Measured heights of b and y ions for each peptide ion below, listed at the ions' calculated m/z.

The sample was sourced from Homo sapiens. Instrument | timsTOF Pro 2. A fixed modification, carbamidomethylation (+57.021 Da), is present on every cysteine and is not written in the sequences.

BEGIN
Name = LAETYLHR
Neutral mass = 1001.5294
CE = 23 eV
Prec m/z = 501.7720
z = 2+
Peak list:
312.178 ... 76 <y2>
314.171 ... 39 <b3>
415.219 ... 82 <b4>
425.262 ... 58 <y3>
588.325 ... 45 <y4>
689.373 ... 53 <y5>
691.366 ... 28 <b6>
818.416 ... 100 <y6>
828.425 ... 67 <b7>
889.453 ... 55 <y7>
END

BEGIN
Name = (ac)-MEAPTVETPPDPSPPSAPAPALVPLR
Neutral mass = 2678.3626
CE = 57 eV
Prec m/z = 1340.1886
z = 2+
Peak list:
385.256 ... 81 <y3>
484.324 ... 30 <y4>
671.307 ... 44 <b6>
800.349 ... 70 <b7>
933.588 ... 100 <y9>
1004.625 ... 35 <y10>
1285.763 ... 42 <y13>
END

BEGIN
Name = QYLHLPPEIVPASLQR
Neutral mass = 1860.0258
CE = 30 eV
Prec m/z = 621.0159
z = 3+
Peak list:
489.756 ... 49 <b8²⁺>
503.294 ... 43 <y4>
542.272 ... 34 <b4>
546.298 ... 50 <b9²⁺>
574.331 ... 67 <y5>
603.846 ... 43 <y11²⁺>
644.358 ... 49 <b11²⁺>
655.356 ... 62 <b5>
671.383 ... 48 <y6>
770.452 ... 100 <y7>
849.462 ... 10 <b7>
883.536 ... 31 <y8>
978.504 ... 62 <b8>
1091.588 ... 19 <b9>
1190.657 ... 29 <b10>
END

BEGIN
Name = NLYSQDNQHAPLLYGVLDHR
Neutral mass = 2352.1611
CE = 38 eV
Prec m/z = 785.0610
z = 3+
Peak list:
228.134 ... 78 <b2>
312.178 ... 73 <y2>
391.198 ... 69 <b3>
427.205 ... 72 <y3>
540.289 ... 69 <y4>
591.835 ... 100 <y10²⁺>
627.354 ... 55 <y11²⁺>
639.357 ... 42 <y5>
691.328 ... 49 <b12²⁺>
695.883 ... 40 <y12²⁺>
696.379 ... 61 <y6>
721.315 ... 43 <b6>
759.912 ... 50 <y13²⁺>
816.934 ... 47 <y14²⁺>
859.442 ... 61 <y7>
874.447 ... 90 <y15²⁺>
938.477 ... 63 <y16²⁺>
972.526 ... 38 <y8>
981.993 ... 77 <y17²⁺>
1063.524 ... 64 <y18²⁺>
1085.610 ... 40 <y9>
1182.663 ... 79 <y10>
1253.700 ... 6 <y11>
1381.650 ... 13 <b12>
1390.759 ... 13 <y12>
END

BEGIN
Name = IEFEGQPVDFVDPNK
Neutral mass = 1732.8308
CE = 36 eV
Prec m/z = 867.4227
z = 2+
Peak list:
358.208 ... 49 <y3>
390.202 ... 27 <b3>
473.235 ... 46 <y4>
519.245 ... 36 <b4>
572.304 ... 32 <y5>
576.266 ... 36 <b5>
704.325 ... 100 <b6>
719.372 ... 34 <y6>
834.399 ... 50 <y7>
900.446 ... 15 <b8>
933.468 ... 24 <y8>
1015.473 ... 40 <b9>
1030.520 ... 60 <y9>
1158.579 ... 31 <y10>
1215.600 ... 22 <y11>
1261.610 ... 14 <b11>
1344.643 ... 20 <y12>
1376.637 ... 26 <b12>
1491.711 ... 16 <y13>
END

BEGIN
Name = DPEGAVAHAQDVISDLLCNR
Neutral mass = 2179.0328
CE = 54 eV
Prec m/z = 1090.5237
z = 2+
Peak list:
470.188 ... 90 <b5>
562.277 ... 58 <y4>
569.257 ... 75 <b6>
640.294 ... 100 <b7>
675.361 ... 32 <y5>
777.353 ... 48 <b8>
848.390 ... 7 <b9>
877.420 ... 88 <y7>
990.504 ... 57 <y8>
1089.572 ... 31 <y9>
1091.475 ... 38 <b11>
1204.599 ... 18 <y10>
1403.695 ... 27 <y12>
1540.754 ... 23 <y13>
1611.791 ... 49 <y14>
END

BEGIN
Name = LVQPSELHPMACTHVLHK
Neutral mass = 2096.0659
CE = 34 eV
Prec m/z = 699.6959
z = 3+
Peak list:
213.160 ... 59 <b2>
341.218 ... 100 <b3>
367.719 ... 6 <y6²⁺>
397.256 ... 75 <y3>
496.324 ... 53 <y4>
665.829 ... 39 <y11²⁺>
734.431 ... 29 <y6>
878.935 ... 70 <y15²⁺>
894.461 ... 11 <y7>
942.964 ... 67 <y16²⁺>
992.498 ... 57 <y17²⁺>
1193.592 ... 38 <y10>
1330.651 ... 51 <y11>
END

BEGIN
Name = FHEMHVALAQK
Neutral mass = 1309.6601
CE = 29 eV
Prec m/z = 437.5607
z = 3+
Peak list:
285.135 ... 70 <b2>
341.642 ... 95 <b5²⁺>
346.208 ... 71 <y3>
414.177 ... 64 <b3>
426.695 ... 100 <b7²⁺>
459.293 ... 55 <y4>
530.330 ... 86 <y5>
545.218 ... 67 <b4>
682.277 ... 84 <b5>
781.345 ... 30 <b6>
852.382 ... 59 <b7>
END

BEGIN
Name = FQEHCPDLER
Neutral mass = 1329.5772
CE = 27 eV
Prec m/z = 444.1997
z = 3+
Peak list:
417.246 ... 67 <y3>
532.273 ... 45 <y4>
542.236 ... 36 <b4>
629.325 ... 47 <y5>
702.266 ... 24 <b5>
789.356 ... 100 <y6>
926.415 ... 41 <y7>
1055.458 ... 39 <y8>
END

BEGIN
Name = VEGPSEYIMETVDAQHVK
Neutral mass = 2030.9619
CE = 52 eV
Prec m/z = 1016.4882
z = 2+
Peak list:
383.240 ... 100 <y3>
470.225 ... 71 <b5>
511.299 ... 91 <y4>
582.336 ... 67 <y5>
697.363 ... 64 <y6>
796.431 ... 60 <y7>
875.415 ... 56 <b8>
897.479 ... 69 <y8>
1135.498 ... 42 <b10>
1157.562 ... 66 <y10>
1270.646 ... 50 <y11>
1433.709 ... 40 <y12>
END